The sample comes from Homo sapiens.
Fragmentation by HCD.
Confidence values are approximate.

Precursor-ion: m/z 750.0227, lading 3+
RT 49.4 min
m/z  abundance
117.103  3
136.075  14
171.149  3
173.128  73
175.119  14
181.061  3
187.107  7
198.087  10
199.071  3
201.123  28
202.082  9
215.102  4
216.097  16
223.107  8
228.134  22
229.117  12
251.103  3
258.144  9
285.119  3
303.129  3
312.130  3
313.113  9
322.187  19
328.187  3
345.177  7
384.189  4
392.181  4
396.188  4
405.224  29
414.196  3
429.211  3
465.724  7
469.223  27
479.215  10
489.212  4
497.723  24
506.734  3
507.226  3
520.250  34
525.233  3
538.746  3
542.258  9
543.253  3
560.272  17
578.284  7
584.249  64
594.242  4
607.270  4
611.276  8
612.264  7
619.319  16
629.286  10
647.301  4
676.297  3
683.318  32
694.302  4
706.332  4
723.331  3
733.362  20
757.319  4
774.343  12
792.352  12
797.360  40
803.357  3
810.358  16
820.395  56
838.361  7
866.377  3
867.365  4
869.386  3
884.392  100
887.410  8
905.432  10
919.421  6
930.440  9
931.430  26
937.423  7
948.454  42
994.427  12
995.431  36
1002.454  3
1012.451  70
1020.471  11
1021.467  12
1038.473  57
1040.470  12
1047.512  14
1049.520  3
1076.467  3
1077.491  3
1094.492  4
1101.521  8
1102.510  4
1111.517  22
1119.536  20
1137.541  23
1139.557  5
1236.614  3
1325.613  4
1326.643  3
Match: SLGSSQSYLDVVQSNVDM[Oxidation]FR 99%
Modifications: oxidation on M18
Calculated monoisotopic mass: 2247.0478 Da
Error: -0.7 ppm
Explained intensity: 81%
From protein: Ubiquitin-conjugating enzyme E2 variant 3 (UEVLD, Q8IX04)
Residues: 255-274
Neutral mass: 2247.046 Da
What each peak is:
136.075: immonium Y
173.128: a2
175.119: y1
187.107: int DV-CO
198.087: int SQ-H2O
201.123: b2
202.082: int SN
215.102: int DV
216.097: int SQ
223.107: int SY-CO
228.134: int VQ
229.117: int LD
251.103: int SY
258.144: b3
285.119: int SSQ-H2O
303.129: int SSQ
322.187: y2
328.187: int LDV
345.177: b4
392.181: int YLD
405.224: y3-CH4SO
414.196: b5-H2O
429.211: int VQSN
469.223: y3
479.215: int SYLD
497.723: y8-H2O++
506.734: y8++
520.250: y4-CH4SO
542.258: b6-H2O
560.272: b6
584.249: y4
619.319: y5-CH4SO
629.286: b7-H2O
647.301: b7
683.318: y5
733.362: y6-CH4SO
792.352: b8-H2O
797.360: y6
810.358: b8
820.395: y7-CH4SO
866.377: y7-H2O
867.365: y7-NH3
884.392: y7
905.432: b9-H2O
948.454: y8-CH4SO
995.431: y8-NH3
1012.451: y8
1020.471: b10-H2O
1021.467: b10-H2O M+1
1038.473: b10
1094.492: y9-NH3
1111.517: y9
1119.536: b11-H2O
1137.541: b11
1236.614: b12
1325.613: y11